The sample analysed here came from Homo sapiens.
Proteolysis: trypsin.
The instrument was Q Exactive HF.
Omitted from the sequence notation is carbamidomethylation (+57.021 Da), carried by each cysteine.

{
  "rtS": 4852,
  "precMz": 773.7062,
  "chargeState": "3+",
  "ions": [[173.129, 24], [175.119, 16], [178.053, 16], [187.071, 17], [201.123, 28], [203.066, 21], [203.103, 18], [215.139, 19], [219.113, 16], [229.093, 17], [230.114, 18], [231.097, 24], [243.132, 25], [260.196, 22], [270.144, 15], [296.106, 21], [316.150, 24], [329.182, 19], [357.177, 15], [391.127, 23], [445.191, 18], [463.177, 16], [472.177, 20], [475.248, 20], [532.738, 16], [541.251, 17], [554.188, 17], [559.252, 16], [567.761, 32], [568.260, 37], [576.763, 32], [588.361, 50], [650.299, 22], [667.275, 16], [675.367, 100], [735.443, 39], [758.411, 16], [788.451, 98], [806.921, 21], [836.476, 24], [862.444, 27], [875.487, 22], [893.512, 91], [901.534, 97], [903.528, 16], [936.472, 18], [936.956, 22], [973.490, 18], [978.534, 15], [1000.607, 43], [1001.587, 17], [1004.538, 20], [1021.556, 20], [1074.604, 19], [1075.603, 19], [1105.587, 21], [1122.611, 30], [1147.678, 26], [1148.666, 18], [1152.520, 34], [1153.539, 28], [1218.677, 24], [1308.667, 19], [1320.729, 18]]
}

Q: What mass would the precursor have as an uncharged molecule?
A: 2318.097 Da, where the mass equals 3 times (m/z − 1.00728).

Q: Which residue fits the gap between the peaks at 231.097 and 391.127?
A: Gap 160.030: cysteine (C) with carbamidomethylation, residue mass 160.031.

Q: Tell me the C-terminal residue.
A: Residue: lysine (K).

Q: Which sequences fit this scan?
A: TECYITGWGETQGTFGTGLLK, 99%

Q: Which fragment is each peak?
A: 203.103 is a2; 231.097 is b2; 260.196 is y2; 329.182 is int(GTGL); 391.127 is b3; 554.188 is b4; 588.361 is y6; 667.275 is b5; 735.443 is y7; 836.476 is y8; 875.487 is y9-H2O; 893.512 is y9; 1004.538 is y10-NH3; 1021.556 is y10; 1105.587 is y11-NH3; 1122.611 is y11; 1308.667 is y13

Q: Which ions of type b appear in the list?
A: b2, b3, b4 and b5.

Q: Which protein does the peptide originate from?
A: Apolipoprotein(a) (LPA, P08519), residues 1936 to 1956.